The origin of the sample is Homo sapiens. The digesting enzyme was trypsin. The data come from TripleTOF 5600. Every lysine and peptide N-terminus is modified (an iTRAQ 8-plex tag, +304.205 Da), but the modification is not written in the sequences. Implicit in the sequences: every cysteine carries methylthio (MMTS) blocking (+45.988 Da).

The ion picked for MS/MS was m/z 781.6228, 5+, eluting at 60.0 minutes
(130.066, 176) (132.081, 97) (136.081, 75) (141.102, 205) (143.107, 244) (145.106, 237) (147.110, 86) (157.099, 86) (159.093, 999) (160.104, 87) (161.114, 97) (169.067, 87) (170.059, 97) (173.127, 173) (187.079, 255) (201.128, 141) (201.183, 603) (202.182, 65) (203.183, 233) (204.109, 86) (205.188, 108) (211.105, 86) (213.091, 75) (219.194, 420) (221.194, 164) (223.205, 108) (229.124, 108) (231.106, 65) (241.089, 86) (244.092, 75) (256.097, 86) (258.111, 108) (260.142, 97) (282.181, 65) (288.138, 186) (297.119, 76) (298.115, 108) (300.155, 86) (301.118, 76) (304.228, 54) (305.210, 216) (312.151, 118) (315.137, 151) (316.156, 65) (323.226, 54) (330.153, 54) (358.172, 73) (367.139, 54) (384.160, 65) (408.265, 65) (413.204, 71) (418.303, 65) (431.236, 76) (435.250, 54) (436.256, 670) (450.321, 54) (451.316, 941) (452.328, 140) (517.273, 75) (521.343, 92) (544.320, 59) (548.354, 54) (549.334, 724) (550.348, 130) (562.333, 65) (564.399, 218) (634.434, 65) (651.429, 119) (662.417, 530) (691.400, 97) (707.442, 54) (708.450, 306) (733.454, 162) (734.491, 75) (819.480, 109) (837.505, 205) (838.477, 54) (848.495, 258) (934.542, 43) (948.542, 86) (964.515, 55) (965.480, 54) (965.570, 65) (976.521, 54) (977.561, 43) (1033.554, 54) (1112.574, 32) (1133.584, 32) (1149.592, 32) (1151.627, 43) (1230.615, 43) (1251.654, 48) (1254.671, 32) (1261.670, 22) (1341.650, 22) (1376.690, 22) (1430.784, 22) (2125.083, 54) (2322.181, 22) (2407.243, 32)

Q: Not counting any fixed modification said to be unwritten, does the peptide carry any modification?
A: Modifications to report: none.

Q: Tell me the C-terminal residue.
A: Lysine, symbol K.

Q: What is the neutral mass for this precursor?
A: Using (m/z − 1.00728) × 5, the mass is 3903.078 Da.

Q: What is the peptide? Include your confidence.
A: MLLADQGQSWKEEVVTVETWQEGSLK (firm, 99%)

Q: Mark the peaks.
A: 159.09 -> imm. W; 244.09 -> int DQ; 300.16 -> int LAD; 305.21 -> tag ion; 436.26 -> b1; 451.32 -> y1; 521.34 -> a2; 549.33 -> b2; 564.40 -> y2; 651.43 -> y3; 662.42 -> b3; 708.45 -> y4; 733.45 -> b4; 819.48 -> y5-H2O; 837.51 -> y5; 1033.55 -> b7; 1151.63 -> y7; 2125.08 -> b13; 2407.24 -> b16-NH3

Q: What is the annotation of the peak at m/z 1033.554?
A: The m/z 1033.554 peak is b7, meaning the first 7 residues (MLLADQG), charge 1+.

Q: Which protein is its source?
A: Glutathione S-transferase P (GSTP1, P09211), residues 20 to 45.

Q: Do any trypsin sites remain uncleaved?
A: The enzyme failed to cut after K11, giving a count of 1.